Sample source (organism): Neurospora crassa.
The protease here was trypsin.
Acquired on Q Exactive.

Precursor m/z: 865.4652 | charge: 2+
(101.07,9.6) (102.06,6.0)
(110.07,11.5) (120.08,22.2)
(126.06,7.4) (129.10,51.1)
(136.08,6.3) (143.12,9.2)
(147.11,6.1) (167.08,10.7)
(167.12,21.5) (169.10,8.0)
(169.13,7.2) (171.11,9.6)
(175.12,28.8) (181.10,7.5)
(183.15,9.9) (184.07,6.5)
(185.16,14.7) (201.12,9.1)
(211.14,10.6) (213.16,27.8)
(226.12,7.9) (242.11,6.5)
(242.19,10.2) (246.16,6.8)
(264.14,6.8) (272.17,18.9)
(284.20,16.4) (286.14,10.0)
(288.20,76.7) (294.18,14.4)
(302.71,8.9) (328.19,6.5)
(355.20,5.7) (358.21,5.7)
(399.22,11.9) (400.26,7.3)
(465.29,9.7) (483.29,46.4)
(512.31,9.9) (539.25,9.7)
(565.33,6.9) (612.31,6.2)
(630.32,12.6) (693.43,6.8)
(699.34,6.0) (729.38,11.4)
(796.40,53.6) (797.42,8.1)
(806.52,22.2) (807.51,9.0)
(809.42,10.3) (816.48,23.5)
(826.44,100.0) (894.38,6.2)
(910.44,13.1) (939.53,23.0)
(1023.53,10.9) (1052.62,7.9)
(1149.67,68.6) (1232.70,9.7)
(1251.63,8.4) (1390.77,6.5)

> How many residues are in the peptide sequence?
15 residues long.

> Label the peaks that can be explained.
- y1, 175.12
- y2, 288.20
- y6, 729.38
- y7, 826.44
- y8, 939.53
- y9, 1052.62
- y10, 1149.67
- b2, 242.19
- b4, 400.26
- y7-17, 809.42
- y11-98, 1232.70
- y13-98, 1390.77
- b5-98, 483.29
- b7-98, 693.43
- b8-98, 806.52
- precursor-98(2+), 816.48
- PI-28 internal, 183.15
- LS internal, 201.12
- PI internal, 211.14
- PQ internal, 226.12
- PPQTD internal, 539.25
- immonium Q, 101.07

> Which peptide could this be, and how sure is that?
KLSAT(+79.97)PILPPQTDLR (prob. 98%)

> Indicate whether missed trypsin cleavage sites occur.
After K1; 1 in total.

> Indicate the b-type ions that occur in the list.
b2 and b4.

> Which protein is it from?
Ankyrin repeat protein nuc-2 (nuc-2, Q01317), residues 33 to 47.

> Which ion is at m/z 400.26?
m/z 400.26, ion b4, the first 4 residues (KLSA), charge 1+.